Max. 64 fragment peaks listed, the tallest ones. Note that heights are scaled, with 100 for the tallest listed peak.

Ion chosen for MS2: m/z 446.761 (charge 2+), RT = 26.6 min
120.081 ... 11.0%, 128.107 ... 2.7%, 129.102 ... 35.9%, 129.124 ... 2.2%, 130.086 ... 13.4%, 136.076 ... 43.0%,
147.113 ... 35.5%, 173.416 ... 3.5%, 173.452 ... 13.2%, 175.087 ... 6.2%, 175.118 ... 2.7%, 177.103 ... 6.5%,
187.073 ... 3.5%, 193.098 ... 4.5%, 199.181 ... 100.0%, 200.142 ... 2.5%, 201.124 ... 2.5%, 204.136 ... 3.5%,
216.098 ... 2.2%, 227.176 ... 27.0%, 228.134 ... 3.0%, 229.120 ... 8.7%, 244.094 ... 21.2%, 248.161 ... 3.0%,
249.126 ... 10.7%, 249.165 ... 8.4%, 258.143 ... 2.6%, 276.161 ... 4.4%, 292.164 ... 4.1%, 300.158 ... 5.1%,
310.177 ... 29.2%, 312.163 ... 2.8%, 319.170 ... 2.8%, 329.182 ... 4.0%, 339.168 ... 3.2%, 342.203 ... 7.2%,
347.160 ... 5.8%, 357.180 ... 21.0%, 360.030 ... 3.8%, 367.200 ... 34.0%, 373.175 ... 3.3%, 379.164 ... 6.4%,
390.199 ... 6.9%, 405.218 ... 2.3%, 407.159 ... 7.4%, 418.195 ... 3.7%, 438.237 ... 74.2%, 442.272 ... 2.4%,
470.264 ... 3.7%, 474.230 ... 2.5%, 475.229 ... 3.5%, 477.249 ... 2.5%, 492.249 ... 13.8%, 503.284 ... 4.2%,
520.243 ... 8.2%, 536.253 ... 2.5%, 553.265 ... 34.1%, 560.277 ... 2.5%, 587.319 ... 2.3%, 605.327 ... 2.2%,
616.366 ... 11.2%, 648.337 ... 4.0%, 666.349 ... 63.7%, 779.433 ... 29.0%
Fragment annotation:
y1	147.113
y2	310.177
y3	367.200
y4	438.237
y5	553.265
y6	666.349
y7	779.433
b2	227.176
y1-H2O	129.102
y1-NH3	130.086
y6-H2O	648.337
a2	199.181
int. DA	187.073
int. LD-CO	201.124
int. LD	229.120
int. DAG	244.094
int. LDA	300.158
int. LLD	342.203
int. LDAG	357.180
int. DAGY	407.159
imm. Y	136.076
Interpretation: ILLDAGYK
Est. probability: 0.99
Other contenders: nothing close
Modifications: none; Chemical formula: C42H69N9O12; Calculated monoisotopic mass: 891.5066 Da; Bond coverage: 7 of 7; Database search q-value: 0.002; From protein: Dihydrofolate synthase/folylpolyglutamate synthase (folC, D5RA58); Neutral mass: 891.507 Da; Residues the ladder does not order: none

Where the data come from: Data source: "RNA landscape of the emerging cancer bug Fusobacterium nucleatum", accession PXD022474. The sample comes from Fusobacterium nucleatum subsp. nucleatum ATCC 23726. The sample: strain: ATCC 23726. Peptides were produced with trypsin as the protease. Fragmentation by HCD; spectra measured on Orbitrap Fusion.